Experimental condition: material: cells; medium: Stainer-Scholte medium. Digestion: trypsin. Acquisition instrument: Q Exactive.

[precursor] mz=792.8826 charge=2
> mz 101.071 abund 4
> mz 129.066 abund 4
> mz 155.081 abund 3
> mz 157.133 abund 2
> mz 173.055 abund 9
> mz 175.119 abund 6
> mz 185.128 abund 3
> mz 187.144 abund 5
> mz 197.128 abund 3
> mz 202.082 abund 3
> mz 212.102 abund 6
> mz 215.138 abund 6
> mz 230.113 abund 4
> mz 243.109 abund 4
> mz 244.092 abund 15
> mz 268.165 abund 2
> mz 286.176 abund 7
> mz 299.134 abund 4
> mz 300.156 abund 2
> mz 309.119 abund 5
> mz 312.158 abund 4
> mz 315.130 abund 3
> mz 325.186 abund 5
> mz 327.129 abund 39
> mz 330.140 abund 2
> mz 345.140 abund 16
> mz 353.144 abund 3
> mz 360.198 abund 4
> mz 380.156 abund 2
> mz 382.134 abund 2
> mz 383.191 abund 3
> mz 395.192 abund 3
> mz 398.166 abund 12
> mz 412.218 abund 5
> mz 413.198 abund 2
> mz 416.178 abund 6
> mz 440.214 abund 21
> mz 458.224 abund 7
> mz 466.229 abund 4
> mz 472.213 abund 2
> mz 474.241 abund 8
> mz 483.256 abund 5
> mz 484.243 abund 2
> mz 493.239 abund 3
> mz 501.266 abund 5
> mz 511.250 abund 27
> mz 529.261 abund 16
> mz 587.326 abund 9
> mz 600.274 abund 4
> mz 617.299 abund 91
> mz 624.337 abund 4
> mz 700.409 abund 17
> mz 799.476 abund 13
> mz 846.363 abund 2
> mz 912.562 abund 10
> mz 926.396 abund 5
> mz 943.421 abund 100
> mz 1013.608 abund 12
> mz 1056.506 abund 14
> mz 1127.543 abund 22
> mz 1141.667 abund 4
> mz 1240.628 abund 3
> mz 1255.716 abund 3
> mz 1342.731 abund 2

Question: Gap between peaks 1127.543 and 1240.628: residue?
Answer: Gap: 113.085 | Match: leucine or isoleucine (L/I) | Residue mass: 113.084

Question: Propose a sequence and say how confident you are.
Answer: DGATIAIPNDPSNSGR
Estimated probability: 99%

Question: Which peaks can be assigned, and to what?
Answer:
mz,ion
101.071,GA-CO internal
129.066,GA internal
157.133,IA-CO internal
173.055,b2
175.119,y1
185.128,IA internal
187.144,TI-CO internal
197.128,TI-H2O internal
202.082,SN internal
212.102,PN internal
215.138,TI internal
230.113,GAT internal
244.092,b3
268.165,ATI-H2O internal
286.176,ATI internal
299.134,PSN internal
325.186,IPN internal
327.129,b4-H2O
345.140,b4
440.214,b5-H2O
458.224,b5
472.213,y9^2
501.266,a6
511.250,b6-H2O
529.261,b6
600.274,y6-NH3
617.299,y6
624.337,b7-H2O
846.363,y8
926.396,y9-NH3
943.421,y9
1056.506,y10
1127.543,y11
1240.628,y12

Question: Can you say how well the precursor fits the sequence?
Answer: The mass error is -2.1 ppm, as the calculated m/z is 792.8843.

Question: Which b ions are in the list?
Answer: b2, b3, b4, b5 and b6.

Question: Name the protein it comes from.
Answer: Lipoprotein, YaeC family (L490_4343, A0ABR4RLN1), residues 120 to 135.